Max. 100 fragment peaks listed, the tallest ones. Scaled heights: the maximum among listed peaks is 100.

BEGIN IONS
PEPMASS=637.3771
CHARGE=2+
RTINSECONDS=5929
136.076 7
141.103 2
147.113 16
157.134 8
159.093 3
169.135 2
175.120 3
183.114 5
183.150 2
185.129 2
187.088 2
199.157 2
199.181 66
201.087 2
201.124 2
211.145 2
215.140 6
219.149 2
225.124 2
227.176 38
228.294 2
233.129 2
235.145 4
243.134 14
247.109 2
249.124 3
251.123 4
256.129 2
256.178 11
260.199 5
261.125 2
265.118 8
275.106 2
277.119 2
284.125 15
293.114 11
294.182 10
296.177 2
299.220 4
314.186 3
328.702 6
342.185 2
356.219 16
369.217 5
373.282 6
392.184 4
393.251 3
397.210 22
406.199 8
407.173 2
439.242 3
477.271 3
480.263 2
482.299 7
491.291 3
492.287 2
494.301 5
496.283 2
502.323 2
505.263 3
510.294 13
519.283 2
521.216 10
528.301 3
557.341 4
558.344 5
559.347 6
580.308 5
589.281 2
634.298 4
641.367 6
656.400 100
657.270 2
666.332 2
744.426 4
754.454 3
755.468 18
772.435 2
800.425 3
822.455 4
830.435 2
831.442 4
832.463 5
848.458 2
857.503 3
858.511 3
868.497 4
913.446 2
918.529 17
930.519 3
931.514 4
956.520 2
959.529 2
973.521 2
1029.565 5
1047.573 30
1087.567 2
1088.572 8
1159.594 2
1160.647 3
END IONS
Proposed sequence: LLEYVPGELLK (confident)
Mods: none
Formula: C61H100N12O17
Matched intensity: 65%
Backbone bonds with an ion: 9 of 10
Precursor neutral mass: 1272.740 Da
Residues the ladder does not order: none
Ion assignments:
- 136.076: immonium Y
- 147.113: y1
- 199.181: a2
- 215.140: LE-CO internal
- 225.124: LE-H2O internal
- 227.176: b2
- 243.134: LE internal
- 260.199: y2
- 265.118: EY-CO internal
- 275.106: EY-H2O internal
- 284.125: PGE internal
- 293.114: EY internal
- 328.702: y6++
- 356.219: b3
- 373.282: y3
- 392.184: EYV internal
- 397.210: PGEL internal
- 406.199: LEY internal
- 491.291: a4
- 502.323: y4
- 510.294: PGELL internal
- 519.283: b4
- 559.347: y5
- 656.400: y6
- 755.468: y7
- 918.529: y8
- 1029.565: y9-H2O
- 1047.573: y9

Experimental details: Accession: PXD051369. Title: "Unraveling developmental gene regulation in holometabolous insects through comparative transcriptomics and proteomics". The biological source of the sample is Bombyx mori. Conditions of this sample: material: whole animal; time: pupa, day 3 post-pupation; stage: pupa. Peptides were generated by digestion with trypsin. Mass spectrometer: Orbitrap Exploris 480. Fragmentation method: HCD.